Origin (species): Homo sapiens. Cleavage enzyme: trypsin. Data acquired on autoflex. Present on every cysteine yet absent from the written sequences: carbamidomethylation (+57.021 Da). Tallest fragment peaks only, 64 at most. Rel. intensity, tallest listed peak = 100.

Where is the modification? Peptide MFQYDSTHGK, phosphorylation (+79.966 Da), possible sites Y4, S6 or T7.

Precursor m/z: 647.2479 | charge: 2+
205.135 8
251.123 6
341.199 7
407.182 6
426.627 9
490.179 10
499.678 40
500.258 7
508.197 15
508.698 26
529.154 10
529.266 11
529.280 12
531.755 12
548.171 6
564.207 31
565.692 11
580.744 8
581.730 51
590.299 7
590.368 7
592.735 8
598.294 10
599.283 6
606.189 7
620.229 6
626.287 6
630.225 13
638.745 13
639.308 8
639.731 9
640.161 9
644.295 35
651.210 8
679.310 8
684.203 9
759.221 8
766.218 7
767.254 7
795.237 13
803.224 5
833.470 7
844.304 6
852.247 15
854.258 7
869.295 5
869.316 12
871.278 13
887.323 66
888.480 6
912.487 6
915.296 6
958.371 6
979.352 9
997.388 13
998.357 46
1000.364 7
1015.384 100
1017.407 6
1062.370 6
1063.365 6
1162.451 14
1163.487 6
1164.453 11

The ion evidence from y(5) at 529.266 and y(6) at 644.295 matches a modified Y4 and not a modification on S6. The ions y(5) at 529.266, y(6) at 644.295 and b(6) at 852.247 fit Y4 and not T7. Y4 is the site: MFQY(+79.97)DSTHGK.

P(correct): 0.99
Annotation: {"a(2)": 251.12, "y(3)": 341.20, "b(3)": 407.18, "y(8)-NH3++": 499.68, "y(8)++": 508.20, "y(5)": 529.27, "b(9)-NH3++": 565.69, "y(9)++": 581.73, "y(6)-H2O": 626.29, "precursor-NH3++": 638.75, "y(6)": 644.30, "b(6)": 852.25, "y(7)-H2O": 869.32, "y(7)": 887.32, "y(8)-H2O": 997.39, "y(8)-NH3": 998.36, "y(8)": 1015.38, "y(9)": 1162.45}